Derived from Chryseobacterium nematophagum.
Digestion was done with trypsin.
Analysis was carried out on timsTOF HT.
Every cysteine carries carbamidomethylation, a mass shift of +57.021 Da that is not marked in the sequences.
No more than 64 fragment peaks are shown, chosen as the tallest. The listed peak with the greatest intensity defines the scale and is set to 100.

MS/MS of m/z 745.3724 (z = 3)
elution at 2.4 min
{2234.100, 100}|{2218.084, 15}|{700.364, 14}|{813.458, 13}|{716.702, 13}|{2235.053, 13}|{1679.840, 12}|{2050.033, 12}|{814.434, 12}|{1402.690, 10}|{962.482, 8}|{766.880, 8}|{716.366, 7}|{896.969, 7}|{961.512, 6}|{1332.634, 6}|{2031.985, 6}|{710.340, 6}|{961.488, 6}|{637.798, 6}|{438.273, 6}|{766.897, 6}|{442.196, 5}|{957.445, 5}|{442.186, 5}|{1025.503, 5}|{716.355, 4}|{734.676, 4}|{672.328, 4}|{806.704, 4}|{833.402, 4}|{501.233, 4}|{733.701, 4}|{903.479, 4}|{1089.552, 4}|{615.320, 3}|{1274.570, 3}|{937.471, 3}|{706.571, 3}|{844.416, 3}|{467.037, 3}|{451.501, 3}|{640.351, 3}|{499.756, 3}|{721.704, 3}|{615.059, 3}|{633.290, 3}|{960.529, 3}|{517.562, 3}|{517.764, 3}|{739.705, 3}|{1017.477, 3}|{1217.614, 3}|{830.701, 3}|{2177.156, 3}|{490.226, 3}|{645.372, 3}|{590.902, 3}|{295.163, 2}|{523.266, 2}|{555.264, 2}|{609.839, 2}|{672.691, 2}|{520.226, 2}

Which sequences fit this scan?
SPQELFISDQEFLFDYKK
Chance of being right: 99%

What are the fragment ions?
2234.100 = prec | 700.364 = y5 | 813.458 = y6 | 1679.840 = y13 | 2050.033 = y16 | 766.880 = y12^2 | 896.969 = y14^2 | 1332.634 = y10 | 2031.985 = y16-18 | 710.340 = y11^2 | 961.488 = y15^2 | 438.273 = y3 | 442.196 = b4 | 1025.503 = y16^2 | 716.355 = y17^3 | 1089.552 = y8 | 1274.570 = b11 | 960.529 = y7 | 739.705 = prec-17^3 | 1017.477 = b9 | 1217.614 = y9